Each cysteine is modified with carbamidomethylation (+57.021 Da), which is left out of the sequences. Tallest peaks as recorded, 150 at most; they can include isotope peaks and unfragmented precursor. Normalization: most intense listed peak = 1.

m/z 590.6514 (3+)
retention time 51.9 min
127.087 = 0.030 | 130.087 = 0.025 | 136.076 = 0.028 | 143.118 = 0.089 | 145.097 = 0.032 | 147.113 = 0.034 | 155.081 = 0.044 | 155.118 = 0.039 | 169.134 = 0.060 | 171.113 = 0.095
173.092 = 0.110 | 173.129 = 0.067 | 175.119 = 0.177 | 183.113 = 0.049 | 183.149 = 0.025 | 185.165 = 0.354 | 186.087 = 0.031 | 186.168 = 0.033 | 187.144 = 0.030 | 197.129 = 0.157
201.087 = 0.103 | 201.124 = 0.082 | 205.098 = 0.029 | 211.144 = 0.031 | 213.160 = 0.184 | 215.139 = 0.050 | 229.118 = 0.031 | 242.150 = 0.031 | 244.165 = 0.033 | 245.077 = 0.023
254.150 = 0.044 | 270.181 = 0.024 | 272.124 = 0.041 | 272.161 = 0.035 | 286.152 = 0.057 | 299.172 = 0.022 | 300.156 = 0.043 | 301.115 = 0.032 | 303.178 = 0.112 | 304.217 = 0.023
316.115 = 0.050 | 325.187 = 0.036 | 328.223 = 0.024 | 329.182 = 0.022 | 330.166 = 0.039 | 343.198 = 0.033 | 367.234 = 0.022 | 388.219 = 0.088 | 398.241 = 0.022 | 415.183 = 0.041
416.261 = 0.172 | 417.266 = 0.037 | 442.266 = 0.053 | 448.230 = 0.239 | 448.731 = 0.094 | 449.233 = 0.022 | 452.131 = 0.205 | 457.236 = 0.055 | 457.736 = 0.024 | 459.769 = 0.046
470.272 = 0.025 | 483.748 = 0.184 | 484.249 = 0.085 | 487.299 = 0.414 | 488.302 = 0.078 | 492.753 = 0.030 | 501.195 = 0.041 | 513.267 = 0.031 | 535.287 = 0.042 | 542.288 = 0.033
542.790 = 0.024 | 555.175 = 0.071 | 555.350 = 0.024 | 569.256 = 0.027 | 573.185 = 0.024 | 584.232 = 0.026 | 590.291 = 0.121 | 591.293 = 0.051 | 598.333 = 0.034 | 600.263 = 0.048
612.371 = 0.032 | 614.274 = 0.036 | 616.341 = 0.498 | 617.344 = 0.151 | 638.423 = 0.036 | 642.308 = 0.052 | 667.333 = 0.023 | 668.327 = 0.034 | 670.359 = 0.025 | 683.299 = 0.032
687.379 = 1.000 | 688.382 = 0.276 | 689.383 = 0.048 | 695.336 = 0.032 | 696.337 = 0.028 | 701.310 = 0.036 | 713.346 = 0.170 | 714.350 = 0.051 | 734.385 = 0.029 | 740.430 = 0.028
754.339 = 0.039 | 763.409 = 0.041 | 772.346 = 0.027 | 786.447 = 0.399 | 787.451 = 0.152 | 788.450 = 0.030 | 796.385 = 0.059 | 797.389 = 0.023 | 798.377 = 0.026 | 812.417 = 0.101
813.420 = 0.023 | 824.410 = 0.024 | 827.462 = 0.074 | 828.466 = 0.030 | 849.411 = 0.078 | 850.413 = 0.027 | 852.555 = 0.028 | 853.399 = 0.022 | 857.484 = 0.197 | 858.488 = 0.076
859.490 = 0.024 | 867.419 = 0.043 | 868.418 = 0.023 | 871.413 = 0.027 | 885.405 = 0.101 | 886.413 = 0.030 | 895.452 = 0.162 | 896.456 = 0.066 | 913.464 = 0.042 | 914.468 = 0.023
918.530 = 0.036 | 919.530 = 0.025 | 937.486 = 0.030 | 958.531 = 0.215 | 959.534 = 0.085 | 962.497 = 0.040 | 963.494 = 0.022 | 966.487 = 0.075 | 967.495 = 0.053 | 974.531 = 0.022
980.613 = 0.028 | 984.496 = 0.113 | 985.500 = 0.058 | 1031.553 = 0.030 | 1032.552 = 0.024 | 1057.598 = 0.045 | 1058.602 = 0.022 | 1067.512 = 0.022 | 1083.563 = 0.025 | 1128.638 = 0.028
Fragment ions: 687.379 y6, 616.341 y5, 487.299 y4, 786.447 y7, 185.165 a2, 688.382 y6 iso1, 958.531 y9, 857.484 y8, 213.160 b2, 175.119 y1, 416.261 y3, 713.346 b7, 895.452 b9-18, 787.451 y7 iso1, 617.344 y5 iso1, 984.496 b10, 303.178 y2, 173.092 internal TA, 201.087 internal EA, 812.417 b8, 171.113 internal IG, 143.118 internal IG-28, 959.534 y9 iso1, 201.124 internal VT, 488.302 y4 iso1, 858.488 y8 iso1, 966.487 b10-18, 173.129 internal VT-28, 896.456 b9-18 iso1, 985.500 b10 iso1, 286.152 y2-17, 967.495 b10-18 iso1, 642.308 b6, 714.350 b7 iso1, 316.115 internal DEA, 183.113 internal VT-18, 689.383 y6 iso2, 1057.598 y10, 254.150 internal AVT-18, 155.081 internal TA-18, 300.156 internal EAV, 913.464 b9, 415.183 internal DEAV, 272.124 internal AEA, 417.266 y3 iso1, 272.161 internal AVT, 598.333 y5-18, 343.198 internal AVTA, 186.168 a2 iso1, 695.336 b7-18, 145.097 internal TA-28, 301.115 internal GQD, 513.267 b5, 186.087 internal GQ, 242.150 internal IQ, 788.450 y7 iso2, 696.337 b7-18 iso1, 1128.638 y11, 470.272 y4-17, 1083.563 b11, 270.181 b3, 859.490 y8 iso2, 914.468 b9 iso1, 813.420 b8 iso1, 245.077 internal DE, 1058.602 y10 iso1, 299.172 internal IGQ, 398.241 b4
Candidate peptides:
1. VIGQDEAVTAVAEAIQR - 99%
Chemical formula: C75H128N22O27
Mass error: +0.3 ppm
Measured neutral mass: 1768.932 Da

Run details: Sampled organism(s): Synechocystis sp. PCC 6803 substr. GT-I. Conditions of this sample: strain: PCC 6803 substrain GT-I; material: cells; medium: BG-11; setting: turbidostat photobioreactor, artificial day-night light regime, 7% CO2. Digestion of the proteins employed trypsin. Which instrument and fragmentation? Q Exactive HF and HCD.